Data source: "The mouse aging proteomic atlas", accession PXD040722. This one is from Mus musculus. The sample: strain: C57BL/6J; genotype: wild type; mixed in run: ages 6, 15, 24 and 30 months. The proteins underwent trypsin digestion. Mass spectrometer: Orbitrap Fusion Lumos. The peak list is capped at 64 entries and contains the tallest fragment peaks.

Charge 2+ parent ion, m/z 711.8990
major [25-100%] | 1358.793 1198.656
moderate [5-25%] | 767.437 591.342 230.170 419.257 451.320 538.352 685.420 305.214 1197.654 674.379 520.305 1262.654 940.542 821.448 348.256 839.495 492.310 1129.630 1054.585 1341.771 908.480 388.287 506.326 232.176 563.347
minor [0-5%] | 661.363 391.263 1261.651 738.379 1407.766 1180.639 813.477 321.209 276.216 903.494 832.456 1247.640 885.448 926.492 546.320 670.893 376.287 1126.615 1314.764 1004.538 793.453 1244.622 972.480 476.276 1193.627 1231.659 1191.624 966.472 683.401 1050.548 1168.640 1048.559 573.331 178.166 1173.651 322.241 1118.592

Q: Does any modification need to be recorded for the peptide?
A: Yes, report a TMTpro tag on the N-terminus, oxidation on M4 and a TMTpro tag on K7.

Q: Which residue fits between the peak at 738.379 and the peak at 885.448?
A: The spacing comes out at 147.069. That corresponds to phenylalanine (F), residue mass 147.068.

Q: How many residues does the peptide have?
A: 7 residues in total.

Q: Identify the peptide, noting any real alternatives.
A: {"[+304.2071]-NTAM[+15.9949]FSK[+304.2071]": 0.99}

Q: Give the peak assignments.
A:
451.320: y1
538.352: y2
685.420: y3
832.456: y4
903.494: y5
1004.538: y6
419.257: b1
520.305: b2
591.342: b3
738.379: b4
885.448: b5
972.480: b6
839.495: y5-CH4SO
940.542: y6-CH4SO
573.331: b3-H2O
674.379: b4-CH4SO
821.448: b5-CH4SO
908.480: b6-CH4SO
391.263: a1
492.310: a2
563.347: a3
305.214: tag ion

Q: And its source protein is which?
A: Nebulin (Neb, A0A571BF58), residues 193 to 199; number of other genes with the same peptide: 1.

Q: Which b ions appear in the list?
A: b1, b2, b3, b4, b5 and b6.